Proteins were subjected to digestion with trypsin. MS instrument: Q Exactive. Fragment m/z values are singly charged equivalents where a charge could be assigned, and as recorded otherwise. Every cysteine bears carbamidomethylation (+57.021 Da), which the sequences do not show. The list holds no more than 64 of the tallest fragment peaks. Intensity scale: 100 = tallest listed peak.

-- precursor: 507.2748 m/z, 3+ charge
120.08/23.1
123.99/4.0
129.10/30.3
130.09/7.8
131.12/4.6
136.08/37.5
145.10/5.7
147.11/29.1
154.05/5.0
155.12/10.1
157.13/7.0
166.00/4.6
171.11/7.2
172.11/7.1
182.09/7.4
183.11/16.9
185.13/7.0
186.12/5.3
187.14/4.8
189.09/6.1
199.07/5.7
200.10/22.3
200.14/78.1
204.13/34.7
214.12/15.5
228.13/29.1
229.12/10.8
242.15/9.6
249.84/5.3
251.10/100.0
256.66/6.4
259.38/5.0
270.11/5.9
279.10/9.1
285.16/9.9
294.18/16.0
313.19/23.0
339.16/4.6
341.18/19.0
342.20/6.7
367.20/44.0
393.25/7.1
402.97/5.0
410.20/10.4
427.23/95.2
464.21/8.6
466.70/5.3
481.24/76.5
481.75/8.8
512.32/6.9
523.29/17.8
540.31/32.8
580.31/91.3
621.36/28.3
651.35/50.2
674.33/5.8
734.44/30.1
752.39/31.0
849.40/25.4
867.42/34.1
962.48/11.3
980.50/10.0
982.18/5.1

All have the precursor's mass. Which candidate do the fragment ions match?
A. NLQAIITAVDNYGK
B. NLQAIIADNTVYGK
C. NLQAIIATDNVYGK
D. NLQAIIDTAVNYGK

Answer: D, NLQAIIDTAVNYGK.

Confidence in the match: very high
Identified fragments: y1 at 147.11, y2 at 204.13, y3 at 367.20, y4 at 481.24, y5 at 580.31, y6 at 651.35, y7 at 752.39, y8 at 867.42, y9 at 980.50, b2 at 228.13, b4 at 427.23, b5 at 540.31, y1-H2O at 129.10, y1-NH3 at 130.09, y2-H2O at 186.12, y4-NH3 at 464.21, y8-H2O at 849.40, y9-H2O at 962.48, y9-H2O++ at 481.75, b4-NH3 at 410.20, b5-NH3 at 523.29, a2 at 200.14, a5 at 512.32, internal AI-CO at 157.13, internal AV at 171.11, internal QA-CO at 172.11, internal AI at 185.13, internal QA at 200.10, internal VN at 214.12, internal ID at 229.12, internal LQ at 242.15, internal AVN at 285.16, internal LQA at 313.19, immonium Y at 136.08